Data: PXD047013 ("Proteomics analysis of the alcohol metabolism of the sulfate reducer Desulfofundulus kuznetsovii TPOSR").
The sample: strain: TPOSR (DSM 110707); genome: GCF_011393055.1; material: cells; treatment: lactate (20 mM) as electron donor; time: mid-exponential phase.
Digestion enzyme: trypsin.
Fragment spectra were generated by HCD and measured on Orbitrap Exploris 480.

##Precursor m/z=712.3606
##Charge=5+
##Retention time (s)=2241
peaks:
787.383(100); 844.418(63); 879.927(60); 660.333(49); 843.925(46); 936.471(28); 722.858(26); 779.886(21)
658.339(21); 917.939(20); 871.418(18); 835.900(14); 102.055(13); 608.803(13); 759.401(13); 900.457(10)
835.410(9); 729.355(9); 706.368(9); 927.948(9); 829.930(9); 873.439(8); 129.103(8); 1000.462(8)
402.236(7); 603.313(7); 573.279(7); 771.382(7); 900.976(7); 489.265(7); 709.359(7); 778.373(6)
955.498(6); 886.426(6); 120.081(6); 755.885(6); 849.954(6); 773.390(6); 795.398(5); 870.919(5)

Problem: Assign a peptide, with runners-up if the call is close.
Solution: IREAKGDLM(ox)DAVEEILAETNRENANVGNSPSAK
Confidence: near certain, 99%

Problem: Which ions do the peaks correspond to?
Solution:
102.055: imm. E
129.103: y1-H2O+
402.236: y4+
489.265: y5+
573.279: b10++
603.313: y6+
608.803: b11++
658.339: b12++
660.333: y7+
722.858: b13++
729.355: y14++
759.401: y8+
771.382: y15-NH3++
778.373: b14-H2O++
779.886: y15++
787.383: b14++
835.410: b15-NH3++
835.900: y16-NH3++
843.925: b15++
844.418: y16++
870.919: y17-H2O++
871.418: y17-NH3++
873.439: y9+
879.927: y17++
900.457: b16++
927.948: y18-NH3++
936.471: y18++

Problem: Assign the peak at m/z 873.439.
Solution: Ion y9+ is the peak at m/z 873.439: the last 9 residues (NVGNSPSAK), charge 1+.

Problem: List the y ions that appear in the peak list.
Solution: y4, y5, y6, y7, y8, y9, y14, y15, y16, y17 and y18.